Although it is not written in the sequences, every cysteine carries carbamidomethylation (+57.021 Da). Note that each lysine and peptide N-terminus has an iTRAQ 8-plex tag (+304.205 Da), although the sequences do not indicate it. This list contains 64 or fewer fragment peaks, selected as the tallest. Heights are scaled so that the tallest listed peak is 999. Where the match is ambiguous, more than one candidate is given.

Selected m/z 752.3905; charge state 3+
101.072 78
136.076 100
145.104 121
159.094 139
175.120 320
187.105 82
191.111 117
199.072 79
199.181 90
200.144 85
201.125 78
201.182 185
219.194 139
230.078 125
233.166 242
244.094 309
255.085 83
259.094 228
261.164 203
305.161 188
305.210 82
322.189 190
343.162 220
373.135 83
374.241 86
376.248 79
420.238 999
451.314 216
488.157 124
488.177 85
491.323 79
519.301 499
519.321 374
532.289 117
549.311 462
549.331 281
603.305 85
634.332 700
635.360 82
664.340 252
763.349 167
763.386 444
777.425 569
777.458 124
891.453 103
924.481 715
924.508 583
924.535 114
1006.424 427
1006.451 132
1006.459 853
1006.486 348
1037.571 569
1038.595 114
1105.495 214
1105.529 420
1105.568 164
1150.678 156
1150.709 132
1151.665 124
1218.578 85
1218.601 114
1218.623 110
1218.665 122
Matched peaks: 175.12 y(1), 322.19 y(2), 549.31 y(4), 664.34 y(5), 777.43 y(6), 924.48 y(7), 1037.57 y(8), 1150.68 y(9), 420.24 b(1), 519.30 b(2), 634.33 b(3), 763.39 b(4), 891.45 b(5), 1006.46 b(6), 1105.53 b(7), 1218.62 b(8), 305.16 y(2)-NH3, 532.29 y(4)-NH3, 491.32 a(2), 230.08 internal-DN, 244.09 internal-QD, 343.16 internal-QDV, 373.14 internal-N(+0.98)EQ, 374.24 internal-LLF, 101.07 imm Q, 305.21 whole tag
Rank 1: DVN(+0.98)EQDVLLFIDNIFR 99%
Modifications: deamidation on N3
Formula: C95[13C]7H159N24[15N]O32
Precursor mass error: -12.9 ppm
Backbone bonds with an ion: 14 of 15
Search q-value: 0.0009
Precursor neutral mass: 2254.150 Da
Order not shown by the fragments: N13-I14

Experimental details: Source organism: Arachis hypogaea. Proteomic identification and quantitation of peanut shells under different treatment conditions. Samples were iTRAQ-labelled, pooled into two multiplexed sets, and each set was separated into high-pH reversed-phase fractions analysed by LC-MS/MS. Sample details: run type: fraction series; material: shell; extract: high-pH reversed-phase peptide fraction; itraq channels: mixed treatment conditions. The sample was digested using trypsin. The mass spectrometer used for acquisition was TripleTOF 5600.